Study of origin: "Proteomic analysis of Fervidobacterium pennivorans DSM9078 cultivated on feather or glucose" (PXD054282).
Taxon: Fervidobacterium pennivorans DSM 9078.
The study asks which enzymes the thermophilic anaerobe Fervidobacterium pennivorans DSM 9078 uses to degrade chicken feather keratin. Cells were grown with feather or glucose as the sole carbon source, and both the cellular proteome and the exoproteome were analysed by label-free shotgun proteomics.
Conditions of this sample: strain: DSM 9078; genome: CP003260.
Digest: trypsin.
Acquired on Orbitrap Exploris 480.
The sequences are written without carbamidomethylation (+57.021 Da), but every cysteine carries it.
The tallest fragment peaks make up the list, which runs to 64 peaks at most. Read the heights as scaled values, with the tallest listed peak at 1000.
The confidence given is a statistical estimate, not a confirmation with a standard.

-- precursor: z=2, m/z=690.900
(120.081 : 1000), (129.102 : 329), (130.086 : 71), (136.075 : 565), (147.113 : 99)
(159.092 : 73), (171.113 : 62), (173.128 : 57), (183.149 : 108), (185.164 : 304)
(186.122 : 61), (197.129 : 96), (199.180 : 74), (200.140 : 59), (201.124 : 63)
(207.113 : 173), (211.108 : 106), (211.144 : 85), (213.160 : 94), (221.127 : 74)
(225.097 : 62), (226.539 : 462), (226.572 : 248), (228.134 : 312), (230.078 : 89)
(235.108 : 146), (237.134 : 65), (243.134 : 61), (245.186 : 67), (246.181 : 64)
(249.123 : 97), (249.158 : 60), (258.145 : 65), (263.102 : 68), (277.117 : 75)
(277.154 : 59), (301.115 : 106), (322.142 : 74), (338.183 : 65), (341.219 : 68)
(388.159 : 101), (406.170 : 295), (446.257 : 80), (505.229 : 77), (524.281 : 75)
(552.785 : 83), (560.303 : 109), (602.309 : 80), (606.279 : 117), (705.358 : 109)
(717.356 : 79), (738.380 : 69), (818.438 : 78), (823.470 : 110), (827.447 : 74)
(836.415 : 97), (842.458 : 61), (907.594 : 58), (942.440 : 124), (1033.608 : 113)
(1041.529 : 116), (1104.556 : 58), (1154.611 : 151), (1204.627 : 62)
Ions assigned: 120.081 = imm(F) | 129.102 = y1-H2O | 130.086 = y1-NH3 | 136.075 = imm(Y) | 147.113 = y1 | 207.113 = a2 | 235.108 = b2 | 246.181 = y2 | 823.470 = y7 | 1033.608 = y9
Call: SFLPLLFGPYVK
Posterior probability: 90%
Competing matches: -
Chemical formula: C71H105N13O15; Explained intensity: 32%; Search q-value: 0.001